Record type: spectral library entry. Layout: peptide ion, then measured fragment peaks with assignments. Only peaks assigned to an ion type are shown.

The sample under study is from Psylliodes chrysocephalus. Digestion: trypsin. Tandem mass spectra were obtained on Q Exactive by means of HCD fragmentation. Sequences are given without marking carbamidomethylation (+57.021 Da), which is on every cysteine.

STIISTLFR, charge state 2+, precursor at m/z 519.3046
74.061 3 Imm-T
86.097 100 Imm-L/I
120.081 13 Imm-F
161.092 13 a2+
171.076 7 b2-H2O+
173.129 5 internal-IS-CO
175.119 9 y1+
187.144 6 internal-TI-CO
189.087 21 b2+
197.128 3 internal-TI-H2O
199.180 17 internal-II-CO
201.124 5 internal-IS
215.139 4 internal-TI
227.175 7 internal-II
284.160 41 b3-H2O+
302.171 12 b3+
322.187 4 y2+
536.318 8 y4+
623.351 60 y5+
736.435 48 y6+
849.519 16 y7+
How sure: 99%

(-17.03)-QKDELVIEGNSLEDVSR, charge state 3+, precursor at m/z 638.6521
172.071 17 internal-GN
175.119 19 y1+
215.138 15 internal-EL-CO
240.134 19 b2+
243.134 23 internal-EL
262.151 15 y2+
355.160 13 b3+
358.160 14 internal-DEL
361.219 25 y3+
476.246 40 y4+
484.201 13 b4+
569.293 11 a5+
587.274 11 y5-H2O+
597.286 29 b5+
605.289 100 y5+
668.360 17 a6+
696.356 53 b6+
718.375 35 y6+
805.405 29 y7+
809.447 19 b7+
976.468 31 y9+
1105.507 14 y10+
How sure: 99%

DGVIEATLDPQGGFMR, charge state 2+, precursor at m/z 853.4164
120.081 16 Imm-F
175.119 10 y1+
215.139 7 internal-TL
243.108 6 internal-QGG
243.134 14 internal-IE
244.130 9 a3+
272.124 53 b3+
314.172 5 internal-IEA
385.208 9 b4+
514.250 6 b5+
567.270 8 y5+
668.322 6 b7-H2O+
686.332 4 b7+
792.382 100 y7+
907.409 29 y8+
1020.490 16 y9+
1121.540 26 y10+
1192.577 24 y11+
1303.616 4 y12-H2O+
1321.620 23 y12+
1434.703 6 y13+
How sure: 99%

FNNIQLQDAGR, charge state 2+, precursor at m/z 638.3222
120.081 94 Imm-F
245.092 15 b2-NH3+
262.118 90 b2+
303.177 35 y3+
376.161 62 b3+
418.206 20 y4+
546.262 40 y5+
659.347 57 y6+
770.382 25 y7-NH3+
787.407 100 y7+
900.490 31 y8+
1014.541 31 y9+
How sure: 90%

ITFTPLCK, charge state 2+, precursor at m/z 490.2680
70.066 18 Imm-P
84.081 8 Imm-K-NH3
86.097 100 Imm-L/I
120.081 23 Imm-F
129.102 12 y1-H2O+
130.086 5 y1-NH3+
147.113 12 y1+
183.149 8 internal-PL-CO
187.144 26 a2+
197.128 6 b2-H2O+
211.144 7 internal-PL
215.139 16 b2+
301.151 5 y5-NH3++
307.143 12 y2+
344.196 5 b3-H2O+
517.281 25 y4+
618.330 7 y5+
765.399 10 y6+
866.440 6 y7+
How sure: 99%